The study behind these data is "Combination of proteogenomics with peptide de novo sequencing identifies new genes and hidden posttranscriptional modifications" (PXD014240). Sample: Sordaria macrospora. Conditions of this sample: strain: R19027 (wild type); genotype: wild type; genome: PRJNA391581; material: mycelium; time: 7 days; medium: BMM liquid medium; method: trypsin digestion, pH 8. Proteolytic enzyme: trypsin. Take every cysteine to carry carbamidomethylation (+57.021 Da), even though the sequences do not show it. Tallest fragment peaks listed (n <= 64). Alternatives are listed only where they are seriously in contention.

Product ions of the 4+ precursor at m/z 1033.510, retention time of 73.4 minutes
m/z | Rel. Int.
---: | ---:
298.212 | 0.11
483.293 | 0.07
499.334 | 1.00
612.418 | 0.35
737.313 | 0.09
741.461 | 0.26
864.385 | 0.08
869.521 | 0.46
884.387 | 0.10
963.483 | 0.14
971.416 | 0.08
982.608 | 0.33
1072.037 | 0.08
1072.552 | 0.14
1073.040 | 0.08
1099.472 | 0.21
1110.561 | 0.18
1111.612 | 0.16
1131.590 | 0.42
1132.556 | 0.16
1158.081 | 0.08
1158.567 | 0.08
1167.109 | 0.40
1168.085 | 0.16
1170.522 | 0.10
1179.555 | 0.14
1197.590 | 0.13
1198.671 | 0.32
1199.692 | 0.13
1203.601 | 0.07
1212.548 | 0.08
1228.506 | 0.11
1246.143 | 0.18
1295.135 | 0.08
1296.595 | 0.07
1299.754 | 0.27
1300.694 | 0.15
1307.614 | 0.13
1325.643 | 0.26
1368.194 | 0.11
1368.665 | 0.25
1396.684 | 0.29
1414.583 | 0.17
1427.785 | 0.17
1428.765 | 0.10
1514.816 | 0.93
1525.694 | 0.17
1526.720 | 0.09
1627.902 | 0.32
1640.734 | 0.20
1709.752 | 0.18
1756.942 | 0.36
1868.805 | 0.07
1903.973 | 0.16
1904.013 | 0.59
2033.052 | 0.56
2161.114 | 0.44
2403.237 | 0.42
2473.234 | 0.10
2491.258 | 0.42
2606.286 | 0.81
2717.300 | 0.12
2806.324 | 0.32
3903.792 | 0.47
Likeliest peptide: LLANADIHDFSQAEDSAATQEFELSQTSEIQELPVKR
Confidence: 0.99
Elemental formula: C178H280N48O65 | Share of listed intensity explained: 65% | Bond coverage: 24 of 36 | Precursor neutral mass: 4130.011 Da
Fragment matches:
y4+: 499.33
y13+: 1514.82
y23+: 2606.29
y16+: 1904.01
y17+: 2033.05
y7+: 869.52
y18+: 2161.11
y19++: 1131.59
y22+: 2491.26
y20++: 1167.11
y15+: 1756.94
y5+: 612.42
y8+: 982.61
y14+: 1627.90
y10+: 1198.67
b13+: 1396.68
b12+: 1325.64
y6+: 741.46
y22++: 1246.14
b10+: 1110.56
y12+: 1427.79
y18-NH3++: 1072.55
b9+: 963.48
b11+: 1197.59
y24-H2O+: 2717.30
b3+: 298.21
y22-H2O+: 2473.23
y23-NH3++: 1295.14
b5+: 483.29